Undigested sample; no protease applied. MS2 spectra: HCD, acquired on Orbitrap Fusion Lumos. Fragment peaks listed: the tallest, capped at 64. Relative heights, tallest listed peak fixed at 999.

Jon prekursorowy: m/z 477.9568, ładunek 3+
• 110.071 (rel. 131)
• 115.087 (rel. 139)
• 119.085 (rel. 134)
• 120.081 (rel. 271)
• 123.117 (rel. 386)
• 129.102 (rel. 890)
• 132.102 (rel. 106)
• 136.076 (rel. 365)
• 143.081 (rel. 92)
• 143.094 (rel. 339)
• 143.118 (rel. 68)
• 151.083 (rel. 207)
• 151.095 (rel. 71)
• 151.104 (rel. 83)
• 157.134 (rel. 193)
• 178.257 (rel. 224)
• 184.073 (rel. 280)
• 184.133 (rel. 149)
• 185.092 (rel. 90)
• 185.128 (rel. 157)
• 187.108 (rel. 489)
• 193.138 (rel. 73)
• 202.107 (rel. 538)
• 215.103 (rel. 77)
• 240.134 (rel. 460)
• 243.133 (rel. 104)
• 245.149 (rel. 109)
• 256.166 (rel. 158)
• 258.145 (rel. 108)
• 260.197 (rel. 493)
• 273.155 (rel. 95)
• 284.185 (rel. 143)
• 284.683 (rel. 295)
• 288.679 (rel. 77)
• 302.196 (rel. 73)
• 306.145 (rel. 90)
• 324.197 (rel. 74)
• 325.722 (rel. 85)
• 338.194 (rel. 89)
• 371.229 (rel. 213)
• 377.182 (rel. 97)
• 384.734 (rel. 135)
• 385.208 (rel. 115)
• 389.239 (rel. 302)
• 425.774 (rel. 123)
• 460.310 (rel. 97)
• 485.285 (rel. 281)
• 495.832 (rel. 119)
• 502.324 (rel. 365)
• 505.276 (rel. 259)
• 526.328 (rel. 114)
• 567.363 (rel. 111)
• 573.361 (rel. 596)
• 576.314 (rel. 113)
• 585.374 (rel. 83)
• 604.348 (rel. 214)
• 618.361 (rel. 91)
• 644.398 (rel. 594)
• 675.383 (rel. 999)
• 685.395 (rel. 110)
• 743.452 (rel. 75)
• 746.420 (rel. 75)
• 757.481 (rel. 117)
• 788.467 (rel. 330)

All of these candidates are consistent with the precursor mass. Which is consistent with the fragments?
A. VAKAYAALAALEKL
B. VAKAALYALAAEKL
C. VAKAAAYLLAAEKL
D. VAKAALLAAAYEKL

VAKAYAALAALEKL (A). In terms of matched b and y ions, the counts are 11 for A, 5 for B, 8 for C and 3 for D.

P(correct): 99%
Ions assigned:
675.383  b7
573.361  y5
644.398  y6
260.197  y2
136.076  Imm-Y
502.324  y4
788.467  b8
389.239  y3
604.348  b6
371.229  y3-H2O
256.166  internal AAL
757.481  y7
385.208  internal AALE
132.102  y1
377.182  internal AYAA
306.145  internal AYA
338.194  b7²⁺
143.118  a2